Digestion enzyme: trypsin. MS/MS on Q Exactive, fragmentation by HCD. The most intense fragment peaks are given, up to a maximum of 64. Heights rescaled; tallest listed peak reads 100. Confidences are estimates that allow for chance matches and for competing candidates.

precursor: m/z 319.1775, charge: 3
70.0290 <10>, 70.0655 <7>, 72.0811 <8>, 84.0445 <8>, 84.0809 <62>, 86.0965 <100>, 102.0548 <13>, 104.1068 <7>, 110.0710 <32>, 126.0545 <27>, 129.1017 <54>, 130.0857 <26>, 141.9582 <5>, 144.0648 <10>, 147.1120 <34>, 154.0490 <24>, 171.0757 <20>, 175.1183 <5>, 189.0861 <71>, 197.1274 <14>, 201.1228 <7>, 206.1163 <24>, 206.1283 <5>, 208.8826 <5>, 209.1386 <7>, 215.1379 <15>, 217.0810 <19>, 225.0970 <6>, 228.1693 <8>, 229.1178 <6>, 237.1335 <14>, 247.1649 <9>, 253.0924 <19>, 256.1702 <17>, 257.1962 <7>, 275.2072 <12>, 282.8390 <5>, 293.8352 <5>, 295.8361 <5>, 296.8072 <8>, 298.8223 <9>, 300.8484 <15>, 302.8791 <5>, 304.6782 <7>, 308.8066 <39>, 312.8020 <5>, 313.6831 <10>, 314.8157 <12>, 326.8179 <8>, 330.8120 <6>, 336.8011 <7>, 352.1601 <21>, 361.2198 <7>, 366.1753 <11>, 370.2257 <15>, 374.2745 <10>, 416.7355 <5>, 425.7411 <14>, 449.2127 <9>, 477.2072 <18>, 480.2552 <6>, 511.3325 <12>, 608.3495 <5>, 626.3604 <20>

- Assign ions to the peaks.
  147.11 is y1 | 275.21 is y2 | 374.27 is y3 | 511.33 is y4 | 256.17 is y4++ | 626.36 is y5 | 313.68 is y5++ | 370.23 is y6++ | 217.08 is b2 | 129.10 is y1-H2O | 130.09 is y1-NH3 | 257.20 is y2-H2O | 608.35 is y5-H2O | 304.68 is y5-H2O++ | 361.22 is y6-H2O++ | 425.74 is y7-H2O++ | 189.09 is a2 | 201.12 is int. ID-CO | 209.14 is int. HV-CO | 225.10 is int. DH-CO | 228.17 is int. VK | 229.12 is int. ID | 237.13 is int. HV | 253.09 is int. DH | 352.16 is int. DHV | 366.18 is int. IDH | 480.26 is int. DHVK | 72.08 is imm. V | 84.04 is imm. E-H2O | 84.08 is imm. K-NH3 | 86.10 is imm. L/I | 102.05 is imm. E | 110.07 is imm. H

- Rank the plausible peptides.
  SEIDHVKK
P(correct): 99%
Close rivals: none in contention

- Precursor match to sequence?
  -2.9 ppm, based on a calculated m/z of 319.1784.